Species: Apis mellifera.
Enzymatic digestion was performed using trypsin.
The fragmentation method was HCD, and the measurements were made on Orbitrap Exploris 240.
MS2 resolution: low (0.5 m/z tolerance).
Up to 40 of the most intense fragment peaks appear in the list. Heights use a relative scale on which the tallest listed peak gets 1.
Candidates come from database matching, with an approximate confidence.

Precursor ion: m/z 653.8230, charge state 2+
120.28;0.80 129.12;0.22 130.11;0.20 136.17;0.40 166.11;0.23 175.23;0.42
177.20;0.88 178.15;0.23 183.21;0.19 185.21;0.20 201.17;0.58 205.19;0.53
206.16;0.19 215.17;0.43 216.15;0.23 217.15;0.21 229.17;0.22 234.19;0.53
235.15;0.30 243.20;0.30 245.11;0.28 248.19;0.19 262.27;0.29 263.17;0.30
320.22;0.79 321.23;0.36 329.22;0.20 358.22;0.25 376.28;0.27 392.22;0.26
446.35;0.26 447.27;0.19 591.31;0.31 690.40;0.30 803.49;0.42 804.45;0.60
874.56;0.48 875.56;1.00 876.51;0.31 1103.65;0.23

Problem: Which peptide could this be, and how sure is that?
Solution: {"GFDIANNEATVR": "99%"}

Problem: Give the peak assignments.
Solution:
175.23 y_1
446.35 y_4
803.49 y_7
874.56 y_8
205.19 b_2
320.22 b_3
358.22 y_3-NH3
177.20 a_2
120.28 F immonium

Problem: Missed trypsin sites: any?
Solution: No.

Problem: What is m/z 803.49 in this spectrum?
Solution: Ion: y_7. m/z: 803.49. Corresponds to the last 7 residues (NNEATVR), charge 1+.